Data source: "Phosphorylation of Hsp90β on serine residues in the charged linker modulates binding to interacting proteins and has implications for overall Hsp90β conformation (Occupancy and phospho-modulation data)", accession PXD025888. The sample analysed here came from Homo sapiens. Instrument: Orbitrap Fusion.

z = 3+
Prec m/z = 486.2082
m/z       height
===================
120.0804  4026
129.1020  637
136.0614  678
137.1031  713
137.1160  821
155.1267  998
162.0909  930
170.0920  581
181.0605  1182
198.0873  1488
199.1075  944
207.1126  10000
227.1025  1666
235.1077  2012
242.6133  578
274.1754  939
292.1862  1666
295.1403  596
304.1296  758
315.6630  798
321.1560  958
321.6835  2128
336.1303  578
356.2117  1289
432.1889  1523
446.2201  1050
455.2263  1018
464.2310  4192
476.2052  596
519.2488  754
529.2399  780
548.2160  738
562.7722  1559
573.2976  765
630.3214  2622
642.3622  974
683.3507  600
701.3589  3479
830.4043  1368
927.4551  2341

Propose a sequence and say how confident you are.
SFS(+79.97)QPEAGGSHHK(+8.01) - 98%

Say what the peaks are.
* 155.1267 = y1
* 292.1862 = y2
* 573.2976 = y5
* 630.3214 = y6
* 315.6630 = y6^2+
* 701.3589 = y7
* 830.4043 = y8
* 927.4551 = y9
* 464.2310 = y9^2+
* 235.1077 = b2
* 137.1160 = y1-H2O
* 274.1754 = y2-H2O
* 683.3507 = y7-H2O
* 455.2263 = y9-H2O^2+
* 519.2488 = y10-H2O^2+
* 562.7722 = y11-H3PO4^2+
* 304.1296 = b3-H3PO4
* 432.1889 = b4-H3PO4
* 529.2399 = b5-H3PO4
* 207.1126 = a2
* 199.1075 = internal PE-CO
* 227.1025 = internal PE
* 120.0804 = immonium F

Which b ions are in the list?
b2.

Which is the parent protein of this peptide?
Heterogeneous nuclear ribonucleoprotein L-like (HNRNPLL, Q8WVV9), residues 59 to 71.

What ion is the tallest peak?
The peak at m/z 207.1126 is a2: the first 2 residues (SF), charge 1+, minus CO.

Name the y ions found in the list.
y1, y2, y5, y6, y7, y8 and y9.